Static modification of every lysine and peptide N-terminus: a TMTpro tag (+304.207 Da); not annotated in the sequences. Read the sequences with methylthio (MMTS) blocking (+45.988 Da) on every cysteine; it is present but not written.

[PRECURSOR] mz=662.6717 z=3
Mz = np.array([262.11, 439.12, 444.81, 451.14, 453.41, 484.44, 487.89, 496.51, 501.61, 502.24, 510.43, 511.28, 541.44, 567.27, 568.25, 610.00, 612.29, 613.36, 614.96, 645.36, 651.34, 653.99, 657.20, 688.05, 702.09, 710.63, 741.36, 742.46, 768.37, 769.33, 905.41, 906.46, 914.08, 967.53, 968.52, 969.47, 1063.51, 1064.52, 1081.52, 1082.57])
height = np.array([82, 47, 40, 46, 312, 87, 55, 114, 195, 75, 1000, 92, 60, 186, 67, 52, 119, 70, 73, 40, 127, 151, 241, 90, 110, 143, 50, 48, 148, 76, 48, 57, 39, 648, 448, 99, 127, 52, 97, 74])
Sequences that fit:
1. FDSNHNPEEPNIIR (prob. 0.99)
Chemical formula: C80[13C]7H133N23[15N]2O28 | Calculated mass: 1984.9927 Da | Species: Homo sapiens
Assigned peaks: 453.41 b5^2+, 484.44 y8^2+, 510.43 b6^2+, 541.44 y9^2+, 567.27 b2, 568.25 b2 iso1, 610.00 y10^2+, 612.29 y5, 688.05 b9^2+, 710.63 y12^2+, 741.36 y6, 768.37 b4, 769.33 b4 iso1, 905.41 b5, 906.46 b13^2+, 967.53 y8, 968.52 y8 iso1, 1063.51 y9-H2O, 1081.52 y9, 1082.57 y9 iso1

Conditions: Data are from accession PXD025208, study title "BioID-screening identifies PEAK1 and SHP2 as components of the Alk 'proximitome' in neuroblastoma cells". Taxonomy: Homo sapiens. Sample conditions: strain: neuroblastoma cell line expressing inducible ALK-BirA*; material: cells; extract: streptavidin pull-down of biotinylated proteins. Digestion of the proteins employed trypsin. Run on Orbitrap Fusion Lumos, fragmented with CID. MS2 resolution: low (0.5 m/z tolerance).